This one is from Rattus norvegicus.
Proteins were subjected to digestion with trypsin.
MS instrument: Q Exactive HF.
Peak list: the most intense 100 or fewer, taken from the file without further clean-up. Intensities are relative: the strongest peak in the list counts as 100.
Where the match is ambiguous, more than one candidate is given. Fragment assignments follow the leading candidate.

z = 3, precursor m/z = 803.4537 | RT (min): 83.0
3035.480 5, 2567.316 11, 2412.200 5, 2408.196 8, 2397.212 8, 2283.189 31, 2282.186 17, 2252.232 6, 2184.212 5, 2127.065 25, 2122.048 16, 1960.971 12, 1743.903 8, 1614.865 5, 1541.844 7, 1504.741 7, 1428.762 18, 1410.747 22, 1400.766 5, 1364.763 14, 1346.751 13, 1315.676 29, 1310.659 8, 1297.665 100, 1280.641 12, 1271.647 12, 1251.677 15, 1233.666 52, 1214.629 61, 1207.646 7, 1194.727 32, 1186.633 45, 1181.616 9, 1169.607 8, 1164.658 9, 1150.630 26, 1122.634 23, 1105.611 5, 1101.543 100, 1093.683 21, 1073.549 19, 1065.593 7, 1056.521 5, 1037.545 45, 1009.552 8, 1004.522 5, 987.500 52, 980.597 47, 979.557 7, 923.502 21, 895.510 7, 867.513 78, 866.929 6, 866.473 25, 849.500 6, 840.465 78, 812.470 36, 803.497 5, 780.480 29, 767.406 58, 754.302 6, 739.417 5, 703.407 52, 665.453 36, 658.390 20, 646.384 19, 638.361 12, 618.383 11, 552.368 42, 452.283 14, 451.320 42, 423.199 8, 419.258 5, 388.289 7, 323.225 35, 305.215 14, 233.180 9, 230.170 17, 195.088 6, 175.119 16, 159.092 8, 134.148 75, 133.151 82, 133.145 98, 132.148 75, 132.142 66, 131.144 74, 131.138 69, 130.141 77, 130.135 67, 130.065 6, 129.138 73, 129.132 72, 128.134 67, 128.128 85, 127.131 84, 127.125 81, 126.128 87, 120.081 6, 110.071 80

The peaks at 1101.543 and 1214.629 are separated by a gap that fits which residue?
gap=113.086; residue=leucine or isoleucine (L/I); residue mass=113.084

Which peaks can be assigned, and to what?
y1: 451.320
y2: 552.368
y3: 665.453
y4: 780.480
y5: 867.513
y6: 980.597
y7: 1093.683
y8: 1194.727
b1: 419.258
b4: 646.384
b5: 703.407
b6: 840.465
b7: 987.500
b8: 1101.543
b9: 1214.629
b10: 1315.676
b11: 1428.762
b12: 1541.844
b14: 1743.903
y5-H2O: 849.500
b7-CH4SO: 923.502
b8-CH4SO: 1037.545
b9-CH4SO: 1150.630
b10-CH4SO: 1251.677
b10-H2O: 1297.665
b11-CH4SO: 1364.763
b11-H2O: 1410.747
a6: 812.470
a8: 1073.549
a9: 1186.633
a11: 1400.766
GH internal: 195.088
imm(H): 110.071
tag ion: 305.215
reporter ion: 126.128
reporter ion: 127.125
reporter ion: 127.131
reporter ion: 128.128
reporter ion: 128.134
reporter ion: 129.132
reporter ion: 129.138
reporter ion: 130.135
reporter ion: 130.141
reporter ion: 131.138
reporter ion: 131.144
reporter ion: 132.142
reporter ion: 132.148
reporter ion: 133.145
reporter ion: 133.151
reporter ion: 134.148

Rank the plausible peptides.
[TMTpro]-NGGLGHM[Oxidation]NITLLSDLTK[TMTpro] (firm)

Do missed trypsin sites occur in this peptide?
There are none.

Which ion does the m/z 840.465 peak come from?
The peak at m/z 840.465 belongs to b6, i.e. the first 6 residues (NGGLGH), charge 1+.

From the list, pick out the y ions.
y1, y2, y3, y4, y5, y6, y7 and y8.

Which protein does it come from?
Thioredoxin-dependent peroxide reductase, mitochondrial (Prdx3, Q9Z0V6), residues 151 to 167.